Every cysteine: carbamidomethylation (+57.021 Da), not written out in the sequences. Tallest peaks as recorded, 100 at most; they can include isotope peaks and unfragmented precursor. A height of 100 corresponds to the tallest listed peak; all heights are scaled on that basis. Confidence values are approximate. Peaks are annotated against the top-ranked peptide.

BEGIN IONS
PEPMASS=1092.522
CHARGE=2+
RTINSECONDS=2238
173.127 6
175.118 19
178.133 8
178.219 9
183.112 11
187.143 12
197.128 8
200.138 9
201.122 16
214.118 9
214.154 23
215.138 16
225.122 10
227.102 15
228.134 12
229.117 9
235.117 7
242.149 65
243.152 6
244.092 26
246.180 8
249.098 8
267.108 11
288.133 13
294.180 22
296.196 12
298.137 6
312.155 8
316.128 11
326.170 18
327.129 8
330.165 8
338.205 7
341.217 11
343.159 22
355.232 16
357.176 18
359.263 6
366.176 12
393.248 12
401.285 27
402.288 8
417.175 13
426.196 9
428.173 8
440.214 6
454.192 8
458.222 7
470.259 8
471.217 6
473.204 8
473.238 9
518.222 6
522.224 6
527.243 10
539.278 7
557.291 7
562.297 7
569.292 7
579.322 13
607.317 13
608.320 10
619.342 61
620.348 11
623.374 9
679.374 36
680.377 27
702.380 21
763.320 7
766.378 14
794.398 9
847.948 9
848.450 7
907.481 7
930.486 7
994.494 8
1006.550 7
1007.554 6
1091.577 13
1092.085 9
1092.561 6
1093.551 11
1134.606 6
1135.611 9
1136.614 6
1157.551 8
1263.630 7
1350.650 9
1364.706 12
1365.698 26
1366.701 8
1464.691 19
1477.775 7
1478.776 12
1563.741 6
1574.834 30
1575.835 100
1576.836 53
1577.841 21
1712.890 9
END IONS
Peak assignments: 173.127: a2; 183.112: b2-H2O; 201.122: b2; 294.180: y2; 296.196: b3-H2O; 393.248: y3; 539.278: b5-H2O; 557.291: b5; 619.342: y5; 620.348: y5 M+1; 702.380: y6-CH4SO; 766.378: y6; 930.486: y8-CH4SO; 994.494: y8; 1093.551: y9-CH4SO; 1157.551: y9; 1350.650: y11-CH4SO; 1464.691: y12-CH4SO
ID: VTLDQVNEQYEVM(+15.99)PEVFK
Probability correct: 99%
Modifications: oxidation on M13
Elemental formula: C97H150N22O33S
Monoisotopic mass: 2183.0456 Da
Matched intensity: 19%
Source protein: HEAT repeat domain-containing protein (Fjoh_2446, A5FH44)
Position in protein: 151-168
Measured neutral mass: 2183.029 Da
Another precursor seems to contribute: IQVEHPITEQVIDYDLIR, charge 2, m/z 1091.07; its peaks: 175.118: y1; 242.149: b2; 341.217: b3; 401.285: y3; 470.259: b4; 607.317: b5; 679.374: y5; 794.398: y6; 907.481: y7; 1006.550: y8; 1134.606: y9; 1364.706: y11; 1477.775: y12; 1574.834: y13

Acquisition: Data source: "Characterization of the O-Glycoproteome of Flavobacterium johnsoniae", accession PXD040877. The sample originates from Flavobacterium johnsoniae UW101. Conditions of this sample: strain: UW101; material: soluble fraction; extract: SDS-PAGE gel bands, trypsin digest. Proteolysis was carried out with trypsin. Instrument: Orbitrap Fusion Lumos.